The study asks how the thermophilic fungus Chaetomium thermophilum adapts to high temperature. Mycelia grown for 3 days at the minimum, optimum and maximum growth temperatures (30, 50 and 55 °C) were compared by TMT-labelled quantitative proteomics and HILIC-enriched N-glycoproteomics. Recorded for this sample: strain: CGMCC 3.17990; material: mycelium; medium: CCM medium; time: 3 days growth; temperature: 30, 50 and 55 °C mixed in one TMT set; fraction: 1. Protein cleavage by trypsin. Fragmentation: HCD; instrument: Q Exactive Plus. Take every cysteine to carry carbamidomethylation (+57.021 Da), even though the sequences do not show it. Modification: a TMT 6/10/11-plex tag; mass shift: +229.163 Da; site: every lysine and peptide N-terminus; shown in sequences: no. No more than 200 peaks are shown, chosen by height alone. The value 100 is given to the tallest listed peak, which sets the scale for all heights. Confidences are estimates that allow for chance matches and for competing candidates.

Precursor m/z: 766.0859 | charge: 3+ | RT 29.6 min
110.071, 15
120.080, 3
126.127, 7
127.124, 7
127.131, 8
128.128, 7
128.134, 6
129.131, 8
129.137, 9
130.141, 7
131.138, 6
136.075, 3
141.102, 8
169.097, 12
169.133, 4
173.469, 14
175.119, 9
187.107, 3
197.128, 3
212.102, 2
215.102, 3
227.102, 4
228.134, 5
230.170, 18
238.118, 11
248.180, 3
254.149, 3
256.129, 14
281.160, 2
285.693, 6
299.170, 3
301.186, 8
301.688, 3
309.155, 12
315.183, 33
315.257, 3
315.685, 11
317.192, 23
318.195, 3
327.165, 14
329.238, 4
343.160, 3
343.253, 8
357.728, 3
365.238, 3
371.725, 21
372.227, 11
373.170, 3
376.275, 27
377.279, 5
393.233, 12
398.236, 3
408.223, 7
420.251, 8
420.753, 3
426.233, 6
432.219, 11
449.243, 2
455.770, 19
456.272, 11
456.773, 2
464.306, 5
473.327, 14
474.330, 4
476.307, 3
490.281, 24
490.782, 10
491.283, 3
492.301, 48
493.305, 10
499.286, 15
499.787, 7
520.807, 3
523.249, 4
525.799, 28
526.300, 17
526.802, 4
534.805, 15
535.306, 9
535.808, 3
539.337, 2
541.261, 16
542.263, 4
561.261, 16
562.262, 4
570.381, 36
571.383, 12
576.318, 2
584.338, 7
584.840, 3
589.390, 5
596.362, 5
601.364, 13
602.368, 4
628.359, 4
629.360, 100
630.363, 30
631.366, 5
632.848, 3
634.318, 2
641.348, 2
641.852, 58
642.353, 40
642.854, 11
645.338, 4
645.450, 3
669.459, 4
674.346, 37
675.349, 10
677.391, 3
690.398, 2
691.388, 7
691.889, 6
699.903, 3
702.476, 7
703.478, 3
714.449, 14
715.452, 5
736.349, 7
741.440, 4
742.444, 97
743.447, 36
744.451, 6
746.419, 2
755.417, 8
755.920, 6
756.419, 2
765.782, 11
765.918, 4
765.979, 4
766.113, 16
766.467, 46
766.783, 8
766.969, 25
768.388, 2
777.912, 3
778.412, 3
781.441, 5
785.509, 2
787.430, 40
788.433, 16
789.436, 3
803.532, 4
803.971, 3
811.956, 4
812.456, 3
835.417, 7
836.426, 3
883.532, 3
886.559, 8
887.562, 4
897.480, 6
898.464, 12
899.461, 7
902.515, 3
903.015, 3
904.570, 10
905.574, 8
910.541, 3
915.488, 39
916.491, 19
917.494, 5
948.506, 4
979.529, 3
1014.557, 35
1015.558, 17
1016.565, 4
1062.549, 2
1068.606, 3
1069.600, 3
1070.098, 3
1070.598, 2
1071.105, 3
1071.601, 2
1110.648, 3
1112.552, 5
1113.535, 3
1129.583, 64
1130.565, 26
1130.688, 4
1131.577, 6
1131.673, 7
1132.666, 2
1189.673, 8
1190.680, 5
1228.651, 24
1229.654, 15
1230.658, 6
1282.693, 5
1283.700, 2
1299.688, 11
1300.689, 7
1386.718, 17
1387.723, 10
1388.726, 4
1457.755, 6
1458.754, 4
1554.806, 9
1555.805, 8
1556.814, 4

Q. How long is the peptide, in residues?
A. The peptide has 19 residues.

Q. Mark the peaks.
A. Imm-H 110.071 | reporter ion 126.127 | reporter ion 127.124 | reporter ion 127.131 | reporter ion 128.128 | reporter ion 128.134 | reporter ion 129.131 | reporter ion 129.137 | reporter ion 130.141 | reporter ion 131.138 | Imm-Y 136.075 | PA-CO internal 141.102 | PA internal 169.097 | y1 175.119 | VD-CO internal 187.107 | VD internal 215.102 | VQ internal 228.134 | cleaved tag 230.170 | PAS-H2O internal 238.118 | PAS internal 256.129 | b3++ 315.183 | b3++ 13C 315.685 | y3 317.192 | y3 13C 318.195 | PASA internal 327.165 | DVQ internal 343.160 | a1 365.238 | b4++ 371.725 | b4++ 13C 372.227 | SAVD internal 373.170 | b1 393.233 | b5++ 420.251 | b5++ 13C 420.753 | PASAV internal 426.233 | y4 432.219 | y8-H2O++ 449.243 | b6++ 455.770 | b6++ 13C 456.272 | b6++ 13C2 456.773 | a2 464.306 | b7-H2O++ 490.281 | b7-H2O++ 13C 490.782 | b7-H2O++ 13C2 491.283 | b2 492.301 | b2 13C 493.305 | b7++ 499.286 | b7++ 13C 499.787 | b8-H2O++ 525.799 | b8-H2O++ 13C 526.300 | b8-H2O++ 13C2 526.802 | b8++ 534.805 | b8++ 13C 535.306 | b8++ 13C2 535.808 | PASAVD internal 541.261 | PASAVD internal 13C 542.263 | y5 561.261 | y5 13C 562.262 | b9++ 584.338 | b9++ 13C 584.840 | a3 601.364 | a3 13C 602.368 | b3 629.360 | b3 13C 630.363 | b3 13C2 631.366 | b10-H2O++ 632.848 | y12-H2O++ 641.348 | b10++ 641.852 | b10++ 13C 642.353 | b10++ 13C2 642.854 | y6 674.346 | y6 13C 675.349 | b11++ 691.388 | b11++ 13C 691.889 | a4 714.449 | a4 13C 715.452 | b4 742.444 | b4 13C 743.447 | b4 13C2 744.451 | b12++ 755.417 | b12++ 13C 755.920 | b12++ 13C2 756.419 | y15++ 777.912 | y15++ 13C 778.412 | y7 787.430 | y7 13C 788.433 | y7 13C2 789.436 | b13++ 811.956 | b13++ 13C 812.456 | y8-H2O 897.480 | y8-NH3 898.464 | y8-NH3 13C 899.461 | b6 910.541 | y8 915.488 | y8 13C 916.491 | y8 13C2 917.494 | y9 1014.557 | y9 13C 1015.558 | y9 13C2 1016.565 | b8 1068.606 | y10-NH3 1112.552 | y10 1129.583 | y11 1228.651 | y11 13C 1229.654 | y11 13C2 1230.658 | b10 1282.693 | b10 13C 1283.700 | y12 1299.688 | y12 13C 1300.689 | y13 1386.718 | y13 13C 1387.723 | y13 13C2 1388.726 | y14 1457.755 | y14 13C 1458.754 | y15 1554.806 | y15 13C 1555.805 | y15 13C2 1556.814

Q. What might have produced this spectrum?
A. YVHLPASAVDVQLLEDAAR, secure, 99%
Apparently also in the isolation window: FVIITTPEPVGATAVPPK, 3+, precursor 765.79. Ions: y1 376.275 | y2 473.327 | b2 476.307 | y3 570.381 | b3 589.390 | b4 702.476 | b6 904.570